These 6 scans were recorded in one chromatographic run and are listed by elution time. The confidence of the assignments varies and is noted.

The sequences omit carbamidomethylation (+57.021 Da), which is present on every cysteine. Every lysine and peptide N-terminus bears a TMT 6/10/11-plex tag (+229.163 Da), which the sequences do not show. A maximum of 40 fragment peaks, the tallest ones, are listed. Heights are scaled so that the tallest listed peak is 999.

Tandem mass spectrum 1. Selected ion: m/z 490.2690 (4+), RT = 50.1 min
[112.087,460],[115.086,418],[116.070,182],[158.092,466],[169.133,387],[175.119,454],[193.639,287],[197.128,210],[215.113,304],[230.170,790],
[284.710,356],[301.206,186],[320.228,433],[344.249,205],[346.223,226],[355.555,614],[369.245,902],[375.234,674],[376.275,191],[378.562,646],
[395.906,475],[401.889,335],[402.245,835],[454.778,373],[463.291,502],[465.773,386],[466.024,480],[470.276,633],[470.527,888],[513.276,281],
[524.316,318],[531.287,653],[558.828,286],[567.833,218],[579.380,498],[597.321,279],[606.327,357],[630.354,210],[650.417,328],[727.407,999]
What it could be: {"RPLAPSGRS(ph)PVEGLGR": 0.90, "RPLAPS(ph)GRSPVEGLGR": 0.10}
The doubt is over which residue is modified.
Monoisotopic mass: 1957.0461 Da | Precursor mass error: +0.4 ppm | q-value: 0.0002
Ions assigned (top candidate):
- 112.087: imm. R-NH3
- 158.092: y_1-NH3
- 169.133: internal PV-CO
- 175.119: y_1
- 193.639: b_1++
- 197.128: internal PV
- 215.113: y_2-NH3
- 230.170: cleaved tag
- 355.555: b_8+++
- 402.245: y_4
- 454.778: b_7++
- 465.773: precursor-H3PO4++++
- 466.024: precursor-H3PO4++++ isotope
- 513.276: y_5-H2O
- 524.316: b_8-NH3++
- 531.287: y_5
- 579.380: b_3-NH3
- 597.321: y_12-H3PO4++
- 630.354: y_6
- 650.417: b_4-NH3
- 727.407: y_7

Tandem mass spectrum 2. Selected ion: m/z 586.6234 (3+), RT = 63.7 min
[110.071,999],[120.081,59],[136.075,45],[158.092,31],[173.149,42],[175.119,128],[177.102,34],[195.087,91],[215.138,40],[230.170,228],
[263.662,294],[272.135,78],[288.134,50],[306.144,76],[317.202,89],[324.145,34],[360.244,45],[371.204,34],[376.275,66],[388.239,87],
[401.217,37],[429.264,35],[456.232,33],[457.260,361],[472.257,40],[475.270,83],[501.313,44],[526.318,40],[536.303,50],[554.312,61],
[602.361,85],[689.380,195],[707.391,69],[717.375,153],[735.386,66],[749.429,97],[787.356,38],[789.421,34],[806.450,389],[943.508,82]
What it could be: {"SAS(ph)PYHGFTIVNR": 0.99}
Monoisotopic mass: 1756.8501 Da | Precursor mass error: -1.0 ppm | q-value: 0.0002
Ions assigned:
- 110.071: imm. H
- 120.081: imm. F
- 136.075: imm. Y
- 158.092: y_1-NH3
- 175.119: y_1
- 195.087: internal HG
- 215.138: internal TI
- 230.170: cleaved tag
- 272.135: y_2-NH3
- 288.134: internal GFT-H2O
- 306.144: internal GFT
- 317.202: b_1
- 360.244: a_2
- 371.204: y_3-NH3
- 388.239: b_2
- 456.232: b_7-H3PO4++
- 457.260: b_3-H3PO4
- 472.257: y_8++
- 501.313: y_4
- 554.312: b_4-H3PO4
- 602.361: y_5
- 717.375: b_5-H3PO4
- 749.429: y_6
- 789.421: y_7-NH3
- 806.450: y_7
- 943.508: y_8

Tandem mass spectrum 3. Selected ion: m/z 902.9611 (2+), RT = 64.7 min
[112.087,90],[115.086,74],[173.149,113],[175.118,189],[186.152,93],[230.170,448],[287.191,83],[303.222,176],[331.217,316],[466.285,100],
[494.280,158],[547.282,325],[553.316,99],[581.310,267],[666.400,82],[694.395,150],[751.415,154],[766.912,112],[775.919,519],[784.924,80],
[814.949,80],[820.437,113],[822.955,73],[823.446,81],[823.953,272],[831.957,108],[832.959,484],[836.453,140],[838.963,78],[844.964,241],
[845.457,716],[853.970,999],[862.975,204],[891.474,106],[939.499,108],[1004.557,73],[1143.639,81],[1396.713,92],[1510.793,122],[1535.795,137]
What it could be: {"TYSLGS(ph)ALRPSTSR": 0.95}
Monoisotopic mass: 1803.9083 Da | Precursor mass error: -0.4 ppm
Ions assigned:
- 112.087: imm. R-NH3
- 175.118: y_1
- 230.170: cleaved tag
- 303.222: a_1
- 331.217: b_1
- 466.285: a_2
- 494.280: b_2
- 547.282: y_5
- 553.316: a_3
- 581.310: b_3
- 666.400: a_4
- 694.395: b_4
- 751.415: b_5
- 766.912: b_13-H3PO4++
- 820.437: b_6-H3PO4
- 853.970: precursor-H3PO4++
- 891.474: b_7-H3PO4
- 1004.557: b_8-H3PO4

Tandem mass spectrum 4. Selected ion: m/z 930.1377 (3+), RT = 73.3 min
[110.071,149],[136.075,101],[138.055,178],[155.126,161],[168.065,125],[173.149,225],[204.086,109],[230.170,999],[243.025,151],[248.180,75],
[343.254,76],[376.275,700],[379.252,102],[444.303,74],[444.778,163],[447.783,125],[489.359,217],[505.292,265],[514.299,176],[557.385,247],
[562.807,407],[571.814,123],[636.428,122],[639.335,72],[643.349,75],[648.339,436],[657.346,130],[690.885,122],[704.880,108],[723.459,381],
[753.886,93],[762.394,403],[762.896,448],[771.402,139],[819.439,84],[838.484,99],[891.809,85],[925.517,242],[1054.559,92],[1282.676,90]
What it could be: {"T(ph)KSHDDGNIDLESDSFLK": 0.75, "TKS(ph)HDDGNIDLESDSFLK": 0.25}
The doubt is over which residue is modified.
Ions assigned (top candidate):
- 110.071: imm. H
- 230.170: cleaved tag
- 376.275: y_1
- 379.252: b_3-H3PO4++
- 447.783: b_4-H3PO4++
- 489.359: y_2
- 505.292: b_5-H3PO4++
- 562.807: b_6-H3PO4++
- 636.428: y_3
- 648.339: b_8-H3PO4++
- 704.880: b_9-H3PO4++
- 723.459: y_4
- 762.394: b_10-H3PO4++
- 762.896: b_10-H3PO4++ isotope
- 838.484: y_5
- 925.517: y_6
- 1054.559: y_7
- 1282.676: y_9

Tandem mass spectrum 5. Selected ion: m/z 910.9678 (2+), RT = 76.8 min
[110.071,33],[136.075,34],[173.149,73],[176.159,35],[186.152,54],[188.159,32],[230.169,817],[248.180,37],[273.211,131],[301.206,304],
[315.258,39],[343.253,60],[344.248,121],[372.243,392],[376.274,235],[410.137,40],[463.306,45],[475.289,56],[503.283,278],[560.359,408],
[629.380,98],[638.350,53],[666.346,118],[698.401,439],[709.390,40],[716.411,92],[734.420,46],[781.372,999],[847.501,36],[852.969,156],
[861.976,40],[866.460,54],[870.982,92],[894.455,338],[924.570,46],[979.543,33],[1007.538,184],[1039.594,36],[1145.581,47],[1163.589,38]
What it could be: {"AAMYDIISS(ph)PSK": 0.95, "AAMYDIIS(ph)SPSK": 0.05}
The doubt is over which residue is modified.
Monoisotopic mass: 1819.9197 Da | Precursor mass error: +0.7 ppm | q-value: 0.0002
Ions assigned (top candidate):
- 136.075: imm. Y
- 230.169: cleaved tag
- 273.211: a_1
- 301.206: b_1
- 344.248: a_2
- 372.243: b_2
- 376.274: y_1
- 410.137: internal MYD
- 463.306: y_2
- 475.289: a_3
- 503.283: b_3
- 560.359: y_3
- 629.380: y_4-H3PO4
- 638.350: a_4
- 666.346: b_4
- 716.411: y_5-H3PO4
- 781.372: b_5
- 861.976: precursor-H3PO4++
- 866.460: a_6
- 894.455: b_6
- 979.543: a_7
- 1007.538: b_7
- 1163.589: b_9-H3PO4

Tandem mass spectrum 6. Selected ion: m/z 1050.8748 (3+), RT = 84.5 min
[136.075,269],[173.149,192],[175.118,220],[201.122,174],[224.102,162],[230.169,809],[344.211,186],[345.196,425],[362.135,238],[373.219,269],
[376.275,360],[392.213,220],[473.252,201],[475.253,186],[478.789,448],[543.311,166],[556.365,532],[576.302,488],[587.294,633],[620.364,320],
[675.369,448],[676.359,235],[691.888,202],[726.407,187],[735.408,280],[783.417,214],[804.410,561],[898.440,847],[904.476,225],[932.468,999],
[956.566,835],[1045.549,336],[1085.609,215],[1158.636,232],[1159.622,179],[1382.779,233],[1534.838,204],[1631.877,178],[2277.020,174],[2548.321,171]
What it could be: {"NMTVEQLLTGSPTS(ph)PTVEPEKPTR": 0.55, "NMTVEQLLTGS(ph)PTSPTVEPEKPTR": 0.30, "NMTVEQLLTGSPT(ph)SPTVEPEKPTR": 0.10}
The doubt is over which residue is modified.
Ions assigned (top candidate):
- 175.118: y_1
- 201.122: internal TV
- 230.169: cleaved tag
- 344.211: b_1
- 373.219: y_3
- 475.253: b_2
- 478.789: y_6++
- 543.311: y_7++
- 556.365: internal KPT
- 576.302: b_3
- 675.369: b_4
- 691.888: y_10++
- 726.407: y_11-H3PO4++
- 804.410: b_5
- 904.476: a_6
- 932.468: b_6
- 956.566: y_6
- 1045.549: b_7
- 1085.609: y_7
- 1158.636: b_8
- 1382.779: y_10

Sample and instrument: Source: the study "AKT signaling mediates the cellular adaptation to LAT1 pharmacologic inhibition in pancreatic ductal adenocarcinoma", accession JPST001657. Sample: Homo sapiens. Cell lysates digested, labelled with tandem mass tags, phosphopeptides enriched by immobilized metal affinity chromatography (stepwise elution fractions); LC-MS/MS on a Q Exactive with MS2-based TMT quantitation. enzyme=trypsin. Analysis was carried out on Q Exactive.